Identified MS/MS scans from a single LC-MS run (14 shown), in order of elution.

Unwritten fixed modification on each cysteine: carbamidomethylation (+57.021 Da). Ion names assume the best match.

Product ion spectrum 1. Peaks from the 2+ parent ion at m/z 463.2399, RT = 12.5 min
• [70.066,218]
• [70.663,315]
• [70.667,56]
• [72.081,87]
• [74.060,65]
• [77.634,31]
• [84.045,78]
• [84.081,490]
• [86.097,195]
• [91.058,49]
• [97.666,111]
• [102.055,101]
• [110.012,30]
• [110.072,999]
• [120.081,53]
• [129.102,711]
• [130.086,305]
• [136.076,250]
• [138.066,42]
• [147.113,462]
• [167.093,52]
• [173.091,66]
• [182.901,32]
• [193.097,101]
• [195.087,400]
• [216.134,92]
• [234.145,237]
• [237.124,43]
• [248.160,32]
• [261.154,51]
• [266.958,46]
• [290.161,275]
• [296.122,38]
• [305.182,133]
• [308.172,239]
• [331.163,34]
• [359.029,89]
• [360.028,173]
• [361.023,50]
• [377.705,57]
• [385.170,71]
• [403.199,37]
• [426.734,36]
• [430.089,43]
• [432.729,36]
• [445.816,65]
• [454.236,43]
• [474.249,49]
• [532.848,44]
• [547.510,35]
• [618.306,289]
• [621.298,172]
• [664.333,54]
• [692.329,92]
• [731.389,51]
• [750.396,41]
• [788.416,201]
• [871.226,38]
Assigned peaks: 147.113 y1+ | 234.145 y2+ | 305.182 y3+ | 618.306 y6+ | 731.389 y7+ | 788.416 y8+ | 195.087 b2+ | 308.172 b3+ | 621.298 b6+ | 692.329 b7+ | 129.102 y1-H2O+ | 130.086 y1-NH3+ | 216.134 y2-H2O+ | 290.161 b3-H2O+ | 474.249 b5-H2O+ | 167.093 a2+ | 454.236 prec-H2O++ | 385.170 int PSEA | 70.066 immonium P | 84.045 immonium E-H2O | 84.081 immonium K-NH3 | 86.097 immonium L/I | 102.055 immonium E | 110.072 immonium H
Plausible peptides:
1) HGLPSEASK - very strong

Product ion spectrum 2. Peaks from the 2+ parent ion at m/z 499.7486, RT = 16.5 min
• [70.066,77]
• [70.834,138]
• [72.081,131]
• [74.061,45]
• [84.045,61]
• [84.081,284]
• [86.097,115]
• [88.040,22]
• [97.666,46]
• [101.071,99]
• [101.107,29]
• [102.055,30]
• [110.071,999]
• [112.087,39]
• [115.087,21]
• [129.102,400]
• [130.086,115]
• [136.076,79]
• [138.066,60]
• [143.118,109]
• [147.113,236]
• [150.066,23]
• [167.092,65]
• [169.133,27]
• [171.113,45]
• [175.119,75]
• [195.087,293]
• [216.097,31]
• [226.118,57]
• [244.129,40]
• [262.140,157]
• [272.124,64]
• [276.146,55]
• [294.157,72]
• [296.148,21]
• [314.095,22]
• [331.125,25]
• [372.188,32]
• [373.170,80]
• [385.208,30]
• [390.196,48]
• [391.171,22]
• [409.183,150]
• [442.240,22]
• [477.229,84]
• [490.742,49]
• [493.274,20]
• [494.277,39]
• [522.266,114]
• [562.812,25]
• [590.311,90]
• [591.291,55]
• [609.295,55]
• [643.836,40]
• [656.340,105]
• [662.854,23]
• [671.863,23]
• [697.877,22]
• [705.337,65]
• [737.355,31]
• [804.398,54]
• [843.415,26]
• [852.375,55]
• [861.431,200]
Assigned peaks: 147.113 y1+ | 262.140 y2+ | 390.196 y3+ | 477.229 y4+ | 590.311 y5+ | 705.337 y6+ | 804.398 y7+ | 861.431 y8+ | 195.087 b2+ | 294.157 b3+ | 409.183 b4+ | 522.266 b5+ | 609.295 b6+ | 737.355 b7+ | 852.375 b8+ | 129.102 y1-H2O+ | 130.086 y1-NH3+ | 244.129 y2-H2O+ | 372.188 y3-H2O+ | 373.170 y3-NH3+ | 843.415 y8-H2O+ | 276.146 b3-H2O+ | 391.171 b4-H2O+ | 591.291 b6-H2O+ | 296.148 b6-H2O++ | 167.092 a2+ | 490.742 prec-H2O++ | 216.097 int SQ | 272.124 int GVD | 331.125 int SQD | 385.208 int GVDL | 72.081 immonium V | 84.045 immonium Q-NH3 | 84.081 immonium K-NH3 | 86.097 immonium L/I | 88.040 immonium D | 101.071 immonium Q | 101.107 immonium K | 110.071 immonium H
Plausible peptides:
1) HGVDLSQDK - very strong

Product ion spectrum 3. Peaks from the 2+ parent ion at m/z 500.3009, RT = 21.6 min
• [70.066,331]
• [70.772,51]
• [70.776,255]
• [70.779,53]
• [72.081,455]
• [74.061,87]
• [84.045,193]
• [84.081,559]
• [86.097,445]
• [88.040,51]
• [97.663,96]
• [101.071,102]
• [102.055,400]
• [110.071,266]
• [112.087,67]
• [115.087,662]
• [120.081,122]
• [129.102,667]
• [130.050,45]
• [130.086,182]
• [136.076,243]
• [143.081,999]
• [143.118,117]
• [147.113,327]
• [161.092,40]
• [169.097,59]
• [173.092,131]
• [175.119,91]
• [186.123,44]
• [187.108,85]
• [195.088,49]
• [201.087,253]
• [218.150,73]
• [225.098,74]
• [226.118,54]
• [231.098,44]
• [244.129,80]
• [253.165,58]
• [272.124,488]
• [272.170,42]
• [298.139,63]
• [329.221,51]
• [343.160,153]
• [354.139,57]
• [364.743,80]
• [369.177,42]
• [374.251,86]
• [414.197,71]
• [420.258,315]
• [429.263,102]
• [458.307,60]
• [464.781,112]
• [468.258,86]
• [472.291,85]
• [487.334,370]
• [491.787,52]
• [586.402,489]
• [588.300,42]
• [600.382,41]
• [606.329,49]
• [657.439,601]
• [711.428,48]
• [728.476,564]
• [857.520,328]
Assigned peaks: 147.113 y1+ | 218.150 y2+ | 374.251 y3+ | 487.334 y4+ | 586.402 y5+ | 657.439 y6+ | 329.221 y6++ | 728.476 y7+ | 364.743 y7++ | 857.520 y8+ | 429.263 y8++ | 464.781 y9++ | 143.081 b2+ | 272.124 b3+ | 343.160 b4+ | 414.197 b5+ | 129.102 y1-H2O+ | 130.086 y1-NH3+ | 420.258 y8-H2O++ | 115.087 a2+ | 244.129 a3+ | 491.787 prec-NH3++ | 173.092 int AE-CO | 201.087 int AE | 72.081 immonium V | 84.045 immonium E-H2O | 84.081 immonium K-NH3 | 86.097 immonium L/I | 102.055 immonium E | 112.087 immonium R-NH3
Plausible peptides:
1) AAEAAVIRAK - very strong

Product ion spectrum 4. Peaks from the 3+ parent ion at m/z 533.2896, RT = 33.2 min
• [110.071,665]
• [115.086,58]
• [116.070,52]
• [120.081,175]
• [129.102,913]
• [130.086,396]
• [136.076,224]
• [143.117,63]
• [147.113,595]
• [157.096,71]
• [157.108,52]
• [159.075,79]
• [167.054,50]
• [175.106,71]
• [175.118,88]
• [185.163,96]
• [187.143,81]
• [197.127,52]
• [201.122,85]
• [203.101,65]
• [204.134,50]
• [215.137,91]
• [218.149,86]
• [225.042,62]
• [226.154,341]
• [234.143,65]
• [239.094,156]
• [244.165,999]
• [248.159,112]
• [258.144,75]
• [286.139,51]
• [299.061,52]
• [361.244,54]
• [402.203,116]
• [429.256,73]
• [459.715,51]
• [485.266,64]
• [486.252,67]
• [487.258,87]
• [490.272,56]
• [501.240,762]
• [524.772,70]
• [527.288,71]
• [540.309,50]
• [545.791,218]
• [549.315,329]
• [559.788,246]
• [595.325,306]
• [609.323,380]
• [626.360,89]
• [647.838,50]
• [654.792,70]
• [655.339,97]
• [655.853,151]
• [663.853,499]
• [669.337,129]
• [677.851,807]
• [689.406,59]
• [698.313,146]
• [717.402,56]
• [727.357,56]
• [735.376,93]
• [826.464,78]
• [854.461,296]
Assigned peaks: 147.113 y1+ | 244.165 y2+ | 549.315 y9++ | 501.240 b5+ | 486.252 b9++ | 559.788 b10++ | 609.323 b11++ | 677.851 b12++ | 129.102 y1-H2O+ | 130.086 y1-NH3+ | 226.154 y2-H2O+ | 540.309 y9-H2O++ | 669.337 b12-NH3++ | 527.288 prec-H2O+++ | 159.075 int GT | 110.071 immonium H | 120.081 immonium F
Plausible peptides:
1) RGTADSRINFVHPK - strong

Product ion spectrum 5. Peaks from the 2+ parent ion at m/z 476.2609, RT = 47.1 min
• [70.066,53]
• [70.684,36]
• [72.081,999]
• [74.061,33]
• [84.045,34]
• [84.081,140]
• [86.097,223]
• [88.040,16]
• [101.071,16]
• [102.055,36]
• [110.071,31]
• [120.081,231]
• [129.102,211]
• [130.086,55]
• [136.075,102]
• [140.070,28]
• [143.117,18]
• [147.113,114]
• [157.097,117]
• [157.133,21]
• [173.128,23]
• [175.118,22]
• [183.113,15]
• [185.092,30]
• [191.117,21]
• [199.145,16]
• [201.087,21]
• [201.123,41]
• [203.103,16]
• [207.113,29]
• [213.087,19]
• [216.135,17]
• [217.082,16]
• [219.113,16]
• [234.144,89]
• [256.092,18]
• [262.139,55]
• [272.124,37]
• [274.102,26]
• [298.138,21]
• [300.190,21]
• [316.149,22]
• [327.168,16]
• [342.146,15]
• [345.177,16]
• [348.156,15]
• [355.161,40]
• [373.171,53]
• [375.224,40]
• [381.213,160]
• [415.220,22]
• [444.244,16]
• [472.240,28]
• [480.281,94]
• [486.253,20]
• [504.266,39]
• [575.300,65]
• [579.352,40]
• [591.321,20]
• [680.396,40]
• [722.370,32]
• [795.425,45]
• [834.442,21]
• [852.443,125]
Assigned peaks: 147.113 y1+ | 234.144 y2+ | 381.213 y3+ | 480.281 y4+ | 579.352 y5+ | 680.396 y6+ | 795.425 y7+ | 852.443 y8+ | 157.097 b2+ | 272.124 b3+ | 373.171 b4+ | 472.240 b5+ | 130.086 y1-NH3+ | 216.135 y2-H2O+ | 834.442 y8-H2O+ | 355.161 b4-H2O+ | 129.102 a2+ | 345.177 a4+ | 444.244 a5+ | 173.128 int TV-CO | 183.113 int TV-H2O | 199.145 int VV | 201.123 int TV | 217.082 int DT | 256.092 int GDT-H2O | 274.102 int GDT | 298.138 int DTV-H2O | 300.190 int TVV | 316.149 int DTV | 415.220 int DTVV | 72.081 immonium V | 74.061 immonium T | 84.081 immonium K-NH3 | 88.040 immonium D | 120.081 immonium F
Plausible peptides:
1) VGDTVVFSK - very strong

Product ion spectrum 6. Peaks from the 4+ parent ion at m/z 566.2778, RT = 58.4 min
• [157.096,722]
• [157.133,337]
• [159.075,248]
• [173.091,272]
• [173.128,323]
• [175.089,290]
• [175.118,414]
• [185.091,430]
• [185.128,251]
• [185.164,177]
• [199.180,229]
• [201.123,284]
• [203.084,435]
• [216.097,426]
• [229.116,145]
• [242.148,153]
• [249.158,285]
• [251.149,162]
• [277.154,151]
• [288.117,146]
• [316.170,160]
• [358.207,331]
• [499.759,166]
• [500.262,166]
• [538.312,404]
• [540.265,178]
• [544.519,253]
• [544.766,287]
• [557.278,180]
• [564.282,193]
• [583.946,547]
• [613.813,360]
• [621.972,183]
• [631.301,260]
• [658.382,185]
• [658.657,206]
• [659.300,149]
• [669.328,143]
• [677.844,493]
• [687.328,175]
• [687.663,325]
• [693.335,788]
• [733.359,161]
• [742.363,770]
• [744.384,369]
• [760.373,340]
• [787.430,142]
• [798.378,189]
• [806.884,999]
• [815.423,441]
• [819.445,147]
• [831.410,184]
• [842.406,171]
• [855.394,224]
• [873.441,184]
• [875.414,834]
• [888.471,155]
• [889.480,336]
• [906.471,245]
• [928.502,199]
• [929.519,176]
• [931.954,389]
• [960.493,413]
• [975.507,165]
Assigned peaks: 175.118 y1+ | 842.406 y8+ | 499.759 y9++ | 564.282 y10++ | 613.813 y11++ | 677.844 y12++ | 742.363 y13++ | 806.884 y14++ | 875.414 y15++ | 583.946 y15+++ | 931.954 y16++ | 693.335 y18+++ | 544.519 y19++++ | 185.091 b2+ | 669.328 y12-NH3++ | 733.359 y13-H2O++ | 798.378 y14-NH3++ | 157.096 a2+ | 159.075 int AS | 201.123 int VE-CO | 216.097 int SQ | 229.116 int VE | 242.148 int QL | 251.149 int LH | 500.262 y9++ isotope | 544.766 y19++++ isotope
Plausible peptides:
1) SPSQLHEEQVERFGASAYAR - very strong

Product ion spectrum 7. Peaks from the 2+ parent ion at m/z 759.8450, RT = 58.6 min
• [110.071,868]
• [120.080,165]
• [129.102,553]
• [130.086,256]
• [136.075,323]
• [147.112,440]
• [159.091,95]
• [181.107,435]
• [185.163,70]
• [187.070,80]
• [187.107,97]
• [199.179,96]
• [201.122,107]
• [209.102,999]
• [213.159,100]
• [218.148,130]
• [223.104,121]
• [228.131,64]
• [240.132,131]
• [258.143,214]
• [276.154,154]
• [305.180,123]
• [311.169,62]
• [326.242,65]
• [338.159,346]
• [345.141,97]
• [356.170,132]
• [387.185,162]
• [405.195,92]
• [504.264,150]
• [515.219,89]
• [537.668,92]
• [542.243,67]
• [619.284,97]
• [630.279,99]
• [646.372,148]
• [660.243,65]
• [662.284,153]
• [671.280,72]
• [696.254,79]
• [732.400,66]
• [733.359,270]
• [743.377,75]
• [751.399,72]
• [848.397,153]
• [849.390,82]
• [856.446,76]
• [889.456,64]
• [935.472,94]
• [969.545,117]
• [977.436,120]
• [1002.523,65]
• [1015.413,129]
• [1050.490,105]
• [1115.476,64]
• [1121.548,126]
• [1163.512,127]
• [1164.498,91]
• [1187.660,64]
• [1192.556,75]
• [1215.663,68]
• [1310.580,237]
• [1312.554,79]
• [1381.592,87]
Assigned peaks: 147.112 y1+ | 276.154 y2+ | 405.195 y3+ | 504.264 y4+ | 619.284 y5+ | 848.397 y7+ | 977.436 y8+ | 1163.512 y9+ | 1310.580 y10+ | 1381.592 y11+ | 209.102 b2+ | 356.170 b3+ | 542.243 b4+ | 671.280 b5+ | 1015.413 b8+ | 129.102 y1-H2O+ | 130.086 y1-NH3+ | 258.143 y2-H2O+ | 387.185 y3-H2O+ | 338.159 b3-H2O+ | 181.107 a2+ | 345.141 int TQD | 110.071 immonium H | 120.080 immonium F | 159.091 immonium W
Plausible peptides:
1) HAFWETQDVEEK - very strong

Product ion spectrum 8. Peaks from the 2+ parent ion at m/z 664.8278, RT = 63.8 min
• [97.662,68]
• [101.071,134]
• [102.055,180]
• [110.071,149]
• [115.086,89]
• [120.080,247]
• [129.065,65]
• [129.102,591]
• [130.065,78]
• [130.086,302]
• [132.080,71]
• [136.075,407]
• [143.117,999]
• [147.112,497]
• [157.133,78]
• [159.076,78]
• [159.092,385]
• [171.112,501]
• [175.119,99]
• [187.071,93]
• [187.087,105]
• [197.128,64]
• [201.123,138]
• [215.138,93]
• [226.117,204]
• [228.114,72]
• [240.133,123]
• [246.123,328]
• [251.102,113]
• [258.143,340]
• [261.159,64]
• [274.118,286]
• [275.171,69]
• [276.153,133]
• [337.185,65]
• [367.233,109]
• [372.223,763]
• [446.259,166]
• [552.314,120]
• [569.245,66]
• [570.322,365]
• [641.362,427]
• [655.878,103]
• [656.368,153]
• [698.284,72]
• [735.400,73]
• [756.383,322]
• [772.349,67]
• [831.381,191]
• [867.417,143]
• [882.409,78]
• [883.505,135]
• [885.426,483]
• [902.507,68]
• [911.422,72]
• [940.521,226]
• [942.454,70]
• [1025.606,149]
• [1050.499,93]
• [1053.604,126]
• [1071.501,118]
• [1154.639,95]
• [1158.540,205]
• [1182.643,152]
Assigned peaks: 147.112 y1+ | 275.171 y2+ | 372.223 y3+ | 570.322 y5+ | 641.362 y6+ | 756.383 y7+ | 885.426 y8+ | 1071.501 y9+ | 1158.540 y10+ | 171.112 b2+ | 258.143 b3+ | 129.102 y1-H2O+ | 130.086 y1-NH3+ | 552.314 y5-H2O+ | 867.417 y8-H2O+ | 240.133 b3-H2O+ | 143.117 a2+ | 159.076 int DA-CO | 187.071 int DA | 201.123 int IS | 226.117 int PQ | 246.123 int SW-CO | 274.118 int SW | 101.071 immonium Q | 102.055 immonium E | 159.092 immonium W
Plausible peptides:
1) GISWEDAPTPQK - very strong
Probably co-isolated: AVTAAAREGDPAALECYAR (3+, m/z 664.66): 175.119 y1+ | 569.245 y4+ | 882.409 y7+ | 942.454 b10+ | 1050.499 y9+

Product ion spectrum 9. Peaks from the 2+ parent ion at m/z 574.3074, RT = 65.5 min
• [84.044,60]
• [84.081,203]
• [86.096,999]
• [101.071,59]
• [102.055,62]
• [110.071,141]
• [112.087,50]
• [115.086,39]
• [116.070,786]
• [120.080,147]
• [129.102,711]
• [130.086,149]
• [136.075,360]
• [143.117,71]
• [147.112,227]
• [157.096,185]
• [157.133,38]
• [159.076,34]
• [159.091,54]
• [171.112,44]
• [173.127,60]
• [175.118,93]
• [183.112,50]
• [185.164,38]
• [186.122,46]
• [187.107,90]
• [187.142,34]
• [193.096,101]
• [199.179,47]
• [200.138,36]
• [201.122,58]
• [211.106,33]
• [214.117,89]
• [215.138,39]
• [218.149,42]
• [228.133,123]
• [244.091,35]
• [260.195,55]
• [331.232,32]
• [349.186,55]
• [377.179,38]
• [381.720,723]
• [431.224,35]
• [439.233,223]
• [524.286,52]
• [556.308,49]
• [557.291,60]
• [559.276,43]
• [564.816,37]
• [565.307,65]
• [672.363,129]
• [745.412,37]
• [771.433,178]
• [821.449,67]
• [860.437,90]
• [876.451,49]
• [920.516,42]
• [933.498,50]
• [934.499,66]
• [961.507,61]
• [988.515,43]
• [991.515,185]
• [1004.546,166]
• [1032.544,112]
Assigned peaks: 116.070 y1+ | 187.107 y2+ | 559.276 y5+ | 672.363 y6+ | 771.433 y7+ | 934.499 y8+ | 991.515 y9+ | 157.096 b2+ | 214.117 b3+ | 377.179 b4+ | 961.507 b9+ | 1032.544 b10+ | 129.102 a2+ | 186.122 a3+ | 349.186 a4+ | 1004.546 a10+ | 565.307 prec-H2O++ | 86.096 immonium L/I | 112.087 immonium R-NH3 | 136.075 immonium Y
Plausible peptides:
1) GVGYVLRDTAP - very strong

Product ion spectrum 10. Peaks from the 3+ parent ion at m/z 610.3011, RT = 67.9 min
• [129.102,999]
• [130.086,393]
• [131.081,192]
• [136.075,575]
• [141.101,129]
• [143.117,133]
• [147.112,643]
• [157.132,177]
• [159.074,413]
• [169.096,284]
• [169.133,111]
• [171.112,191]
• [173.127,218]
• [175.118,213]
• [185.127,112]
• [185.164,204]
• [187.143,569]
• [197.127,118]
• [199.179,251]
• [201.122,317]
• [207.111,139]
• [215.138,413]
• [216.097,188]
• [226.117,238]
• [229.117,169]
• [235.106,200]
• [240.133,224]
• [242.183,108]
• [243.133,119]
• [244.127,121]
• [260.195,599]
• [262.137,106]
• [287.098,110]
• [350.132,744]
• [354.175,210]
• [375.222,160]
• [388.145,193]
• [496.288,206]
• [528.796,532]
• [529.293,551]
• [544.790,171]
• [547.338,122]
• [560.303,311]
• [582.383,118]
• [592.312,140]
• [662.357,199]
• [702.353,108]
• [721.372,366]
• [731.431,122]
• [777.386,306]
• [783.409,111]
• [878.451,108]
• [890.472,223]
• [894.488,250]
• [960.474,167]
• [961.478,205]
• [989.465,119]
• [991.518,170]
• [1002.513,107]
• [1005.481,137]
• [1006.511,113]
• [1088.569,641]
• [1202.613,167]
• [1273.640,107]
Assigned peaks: 147.112 y1+ | 547.338 y4+ | 662.357 y5+ | 777.386 y6+ | 890.472 y7+ | 991.518 y8+ | 1088.569 y9+ | 544.790 y9++ | 1202.613 y10+ | 1273.640 y11+ | 721.372 y13++ | 159.074 b2+ | 216.097 b3+ | 388.145 b5+ | 129.102 y1-H2O+ | 130.086 y1-NH3+ | 131.081 a2+ | 240.133 int PAA | 287.098 int GGGD | 354.175 int PAAN
Plausible peptides:
1) TGGGDPAANPTLDDMIRK - very strong

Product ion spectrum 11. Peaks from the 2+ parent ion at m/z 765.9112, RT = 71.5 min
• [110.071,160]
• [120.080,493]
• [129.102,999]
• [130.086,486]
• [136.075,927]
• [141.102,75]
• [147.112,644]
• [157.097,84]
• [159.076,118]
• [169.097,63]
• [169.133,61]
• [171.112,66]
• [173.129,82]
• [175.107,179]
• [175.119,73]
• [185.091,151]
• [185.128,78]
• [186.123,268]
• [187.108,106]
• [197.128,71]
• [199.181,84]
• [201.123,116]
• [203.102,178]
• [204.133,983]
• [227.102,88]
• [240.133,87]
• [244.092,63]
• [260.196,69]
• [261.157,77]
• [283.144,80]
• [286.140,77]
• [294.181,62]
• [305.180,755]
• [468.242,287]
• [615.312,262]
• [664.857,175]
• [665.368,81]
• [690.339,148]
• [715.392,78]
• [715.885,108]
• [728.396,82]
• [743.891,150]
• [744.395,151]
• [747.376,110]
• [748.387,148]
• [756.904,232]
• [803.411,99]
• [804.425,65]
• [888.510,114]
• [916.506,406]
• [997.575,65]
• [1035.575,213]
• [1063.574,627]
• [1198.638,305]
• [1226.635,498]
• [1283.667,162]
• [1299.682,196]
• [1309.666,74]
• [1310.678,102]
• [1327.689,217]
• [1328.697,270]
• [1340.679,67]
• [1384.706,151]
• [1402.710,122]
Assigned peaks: 147.112 y1+ | 204.133 y2+ | 305.180 y3+ | 468.242 y4+ | 615.312 y5+ | 728.396 y6+ | 997.575 y8+ | 1328.697 y11+ | 664.857 y11++ | 715.392 y12++ | 203.102 b2+ | 690.339 b6+ | 803.411 b7+ | 916.506 b8+ | 1063.574 b9+ | 1226.635 b10+ | 1327.689 b11+ | 1384.706 b12+ | 129.102 y1-H2O+ | 130.086 y1-NH3+ | 186.123 y2-H2O+ | 187.108 y2-NH3+ | 185.091 b2-H2O+ | 286.140 b3-H2O+ | 1309.666 b11-H2O+ | 175.107 a2+ | 888.510 a8+ | 1035.575 a9+ | 1198.638 a10+ | 1299.682 a11+ | 756.904 prec-H2O++ | 159.076 int TG | 261.157 int LF | 120.080 immonium F | 136.075 immonium Y | 1310.678 b11-H2O+ isotope
Plausible peptides:
1) TTTTERILFYTGK - very strong

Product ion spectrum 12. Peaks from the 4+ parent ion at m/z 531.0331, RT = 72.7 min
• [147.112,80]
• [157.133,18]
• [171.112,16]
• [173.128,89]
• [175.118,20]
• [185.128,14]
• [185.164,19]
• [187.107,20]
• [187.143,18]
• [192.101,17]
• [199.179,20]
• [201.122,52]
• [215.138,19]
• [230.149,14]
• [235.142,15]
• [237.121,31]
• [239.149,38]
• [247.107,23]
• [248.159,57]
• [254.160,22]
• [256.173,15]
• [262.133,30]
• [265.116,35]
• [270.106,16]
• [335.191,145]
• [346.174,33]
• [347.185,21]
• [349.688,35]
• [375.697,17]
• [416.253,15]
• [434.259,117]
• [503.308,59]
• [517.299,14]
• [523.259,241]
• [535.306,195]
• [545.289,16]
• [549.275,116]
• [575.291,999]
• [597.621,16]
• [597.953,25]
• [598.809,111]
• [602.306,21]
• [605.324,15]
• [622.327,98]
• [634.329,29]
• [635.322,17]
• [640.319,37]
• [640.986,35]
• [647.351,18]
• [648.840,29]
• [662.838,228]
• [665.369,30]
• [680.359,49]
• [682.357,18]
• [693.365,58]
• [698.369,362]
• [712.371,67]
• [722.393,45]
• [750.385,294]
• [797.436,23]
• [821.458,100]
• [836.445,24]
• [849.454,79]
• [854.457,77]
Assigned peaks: 147.112 y1+ | 248.159 y2+ | 335.191 y3+ | 434.259 y4+ | 535.306 y5+ | 698.369 y6+ | 349.688 y6++ | 797.436 y7+ | 854.457 y8+ | 256.173 b2+ | 575.291 b5+ | 549.275 b10++ | 598.809 b11++ | 634.329 b12++ | 662.838 b13++ | 712.371 b14++ | 230.149 y2-H2O+ | 416.253 y4-H2O+ | 517.299 y5-H2O+ | 680.359 y6-H2O+ | 836.445 y8-H2O+ | 239.149 b2-NH3+ | 171.112 int VA | 173.128 int TV-CO | 187.107 int VS | 201.122 int TV | 237.121 int YT-CO | 247.107 int YT-H2O | 254.160 int PR | 265.116 int YT | 270.106 int GDP | 523.259 int PRPGD | 622.327 int PRPGDV
Plausible peptides:
1) VRFGDPRPGDVAGVYTVSTK - very strong

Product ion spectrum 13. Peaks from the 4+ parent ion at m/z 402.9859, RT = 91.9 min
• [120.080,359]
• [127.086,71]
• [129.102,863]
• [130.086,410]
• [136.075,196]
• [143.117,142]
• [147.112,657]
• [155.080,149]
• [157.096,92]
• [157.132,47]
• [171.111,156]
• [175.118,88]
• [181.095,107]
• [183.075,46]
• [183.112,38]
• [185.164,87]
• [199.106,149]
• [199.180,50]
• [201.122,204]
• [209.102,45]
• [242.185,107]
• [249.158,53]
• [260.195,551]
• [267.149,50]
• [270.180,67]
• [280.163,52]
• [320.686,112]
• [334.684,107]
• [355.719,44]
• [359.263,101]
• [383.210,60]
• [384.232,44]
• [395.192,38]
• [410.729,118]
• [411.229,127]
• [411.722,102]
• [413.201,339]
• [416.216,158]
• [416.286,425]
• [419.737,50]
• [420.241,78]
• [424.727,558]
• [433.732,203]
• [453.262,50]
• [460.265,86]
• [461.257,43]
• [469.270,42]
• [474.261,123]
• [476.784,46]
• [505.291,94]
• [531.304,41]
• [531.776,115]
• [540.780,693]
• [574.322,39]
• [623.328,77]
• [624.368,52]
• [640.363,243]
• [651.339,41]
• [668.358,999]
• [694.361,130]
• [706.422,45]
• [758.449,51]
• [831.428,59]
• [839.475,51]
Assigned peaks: 147.112 y1+ | 260.195 y2+ | 359.263 y3+ | 416.286 y4+ | 384.232 b4+ | 531.304 b5+ | 668.358 b6+ | 334.684 b6++ | 383.210 b7++ | 433.732 b8++ | 540.780 b10++ | 129.102 y1-H2O+ | 130.086 y1-NH3+ | 242.185 y2-H2O+ | 651.339 b6-NH3+ | 424.727 b8-H2O++ | 474.261 b9-H2O++ | 531.776 b10-H2O++ | 640.363 a6+ | 143.117 int GL-CO | 157.096 int GV | 171.111 int GL | 181.095 int PT-H2O | 183.112 int TV-H2O | 199.106 int PT | 201.122 int TV | 270.180 int LGV | 413.201 int PTVD | 120.080 immonium F
Plausible peptides:
1) GGLRFHPTVDLGVLK - very strong

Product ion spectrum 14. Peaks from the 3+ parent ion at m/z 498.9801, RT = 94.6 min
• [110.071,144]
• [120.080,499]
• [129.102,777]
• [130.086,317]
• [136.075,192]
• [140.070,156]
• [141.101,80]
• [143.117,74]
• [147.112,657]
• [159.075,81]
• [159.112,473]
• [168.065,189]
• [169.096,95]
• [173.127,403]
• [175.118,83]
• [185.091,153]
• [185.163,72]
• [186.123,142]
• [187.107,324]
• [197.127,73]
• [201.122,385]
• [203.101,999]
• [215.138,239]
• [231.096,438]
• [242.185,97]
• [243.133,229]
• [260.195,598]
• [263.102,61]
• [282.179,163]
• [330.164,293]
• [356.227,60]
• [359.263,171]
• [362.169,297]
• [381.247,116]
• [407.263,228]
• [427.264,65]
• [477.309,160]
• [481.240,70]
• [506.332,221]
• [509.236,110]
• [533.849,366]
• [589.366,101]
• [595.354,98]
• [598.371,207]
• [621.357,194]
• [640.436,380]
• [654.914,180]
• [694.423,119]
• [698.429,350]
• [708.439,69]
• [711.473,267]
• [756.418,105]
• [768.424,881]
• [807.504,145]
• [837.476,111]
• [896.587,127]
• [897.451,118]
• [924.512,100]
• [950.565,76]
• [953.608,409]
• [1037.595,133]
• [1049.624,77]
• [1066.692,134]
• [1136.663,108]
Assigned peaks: 147.112 y1+ | 260.195 y2+ | 359.263 y3+ | 640.436 y6+ | 711.473 y7+ | 896.587 y9+ | 953.608 y10+ | 477.309 y10++ | 1066.692 y11+ | 533.849 y11++ | 598.371 y12++ | 654.914 y13++ | 698.429 y14++ | 187.107 b2+ | 1136.663 b12+ | 129.102 y1-H2O+ | 130.086 y1-NH3+ | 242.185 y2-H2O+ | 589.366 y12-H2O++ | 169.096 b2-H2O+ | 282.179 b3-H2O+ | 837.476 b9-H2O+ | 159.112 a2+ | 330.164 int SLE | 356.227 int LGGK | 381.247 int PAIV
Plausible peptides:
1) VSLELGGKAPAIVLK - very strong

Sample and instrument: Protease: trypsin. Acquired on Q Exactive Plus with HCD.